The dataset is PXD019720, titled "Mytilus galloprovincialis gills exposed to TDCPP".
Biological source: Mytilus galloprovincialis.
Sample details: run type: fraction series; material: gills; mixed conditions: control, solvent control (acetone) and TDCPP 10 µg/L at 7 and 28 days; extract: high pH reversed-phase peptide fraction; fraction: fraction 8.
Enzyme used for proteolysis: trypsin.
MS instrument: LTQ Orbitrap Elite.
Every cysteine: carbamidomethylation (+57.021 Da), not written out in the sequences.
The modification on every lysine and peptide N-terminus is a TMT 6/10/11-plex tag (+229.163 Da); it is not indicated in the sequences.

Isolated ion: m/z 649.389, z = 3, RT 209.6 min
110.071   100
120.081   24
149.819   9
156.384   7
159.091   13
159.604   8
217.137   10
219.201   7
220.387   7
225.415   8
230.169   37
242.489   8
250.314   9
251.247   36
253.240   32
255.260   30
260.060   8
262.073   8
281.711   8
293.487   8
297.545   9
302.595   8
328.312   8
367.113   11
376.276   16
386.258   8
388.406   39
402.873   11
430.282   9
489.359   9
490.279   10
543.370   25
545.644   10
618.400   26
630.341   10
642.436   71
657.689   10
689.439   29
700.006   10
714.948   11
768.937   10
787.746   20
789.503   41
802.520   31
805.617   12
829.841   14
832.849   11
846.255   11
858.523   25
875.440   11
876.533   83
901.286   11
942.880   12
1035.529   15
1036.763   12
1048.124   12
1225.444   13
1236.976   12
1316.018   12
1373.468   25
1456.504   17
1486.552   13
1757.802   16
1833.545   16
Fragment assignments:
imm(H)	110.07
imm(F)	120.08
cleaved tag	230.17
y1+	376.28
b2+	430.28
y2+	489.36
b3+	543.37
y3+	618.40
b4+	642.44
y4+	689.44
b5+	789.50
y5+	802.52
b6-H2O+	858.52
b6+	876.53
Putative peptide: LSLVFSHMLAELK (99%)
Chemical formula: C85[13C]8H154N18[15N]2O22S
Calculated mass: 1945.1476 Da
Intensity explained: 45%
Backbone bonds with an ion: 10 of 12
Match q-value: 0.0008
Source protein: E3 ubiquitin-protein ligase CBL (MGAL_10B064569, A0A8B6DER6)
Position in protein: 128-140
Measured neutral mass: 1945.145 Da